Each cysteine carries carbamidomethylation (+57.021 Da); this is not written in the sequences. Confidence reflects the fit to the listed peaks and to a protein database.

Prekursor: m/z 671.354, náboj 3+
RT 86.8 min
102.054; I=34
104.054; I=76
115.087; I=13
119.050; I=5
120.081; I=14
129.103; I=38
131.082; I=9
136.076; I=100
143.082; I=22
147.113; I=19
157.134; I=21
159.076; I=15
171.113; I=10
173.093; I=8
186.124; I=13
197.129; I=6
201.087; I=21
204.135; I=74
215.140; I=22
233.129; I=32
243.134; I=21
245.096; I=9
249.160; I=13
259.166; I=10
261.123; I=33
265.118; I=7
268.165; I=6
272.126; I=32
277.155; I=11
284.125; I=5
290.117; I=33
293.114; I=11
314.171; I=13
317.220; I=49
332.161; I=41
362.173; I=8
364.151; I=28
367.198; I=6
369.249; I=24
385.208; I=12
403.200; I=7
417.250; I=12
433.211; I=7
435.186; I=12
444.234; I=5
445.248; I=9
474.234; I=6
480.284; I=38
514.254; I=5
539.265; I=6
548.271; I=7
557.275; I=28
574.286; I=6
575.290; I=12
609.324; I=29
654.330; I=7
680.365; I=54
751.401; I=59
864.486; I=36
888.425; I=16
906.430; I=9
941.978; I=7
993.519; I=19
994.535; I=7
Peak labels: Imm-E (102.05) | Imm-M (104.05) | AA-28 internal (115.09) | y1-18 (129.10) | a2 (131.08) | Imm-Y (136.08) | AA internal (143.08) | y1 (147.11) | b2 (159.08) | LG internal (171.11) | AT internal (173.09) | y2-18 (186.12) | AE internal (201.09) | y2 (204.14) | IE-28 internal (215.14) | PY-28 internal (233.13) | IE internal (243.13) | YL-28 internal (249.16) | PY internal (261.12) | EY-28 internal (265.12) | AAE internal (272.13) | YL internal (277.16) | b3 (290.12) | EY internal (293.11) | AIE internal (314.17) | y3 (317.22) | PYA internal (332.16) | TPY internal (362.17) | AEY internal (364.15) | y7-18^2 (367.20) | ELAA internal (385.21) | b4 (403.20) | ATPY internal (433.21) | AAEY internal (435.19) | PYAI internal (445.25) | b5 (474.23) | y4 (480.28) | b6-18 (557.28) | PYAIE internal (574.29) | b6 (575.29) | y5 (609.32) | b7-18 (654.33) | y6 (680.37) | y7 (751.40) | y8 (864.49) | b9-18 (888.43) | b9 (906.43) | y9 (993.52)
Leading candidate: TGMLATPYAIELAAEYLGK
Match confidence: almost certain
Competing matches: n/a
PTMs: none
Chemical formula: C92H146N20O28S
Theoretical neutral mass: 2011.0336 Da
Bonds covered: 15 of 18
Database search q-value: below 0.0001
Protein: pyridoxal kinase (HMPREF9195_00543, A0AA87THB8)
Precursor neutral mass: 2011.040 Da
Residues the ladder does not order: T1-G2, P7-A9

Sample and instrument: Recorded for this sample: material: cell pellet. The digest was prepared with trypsin. Instrument for these spectra: Q Exactive.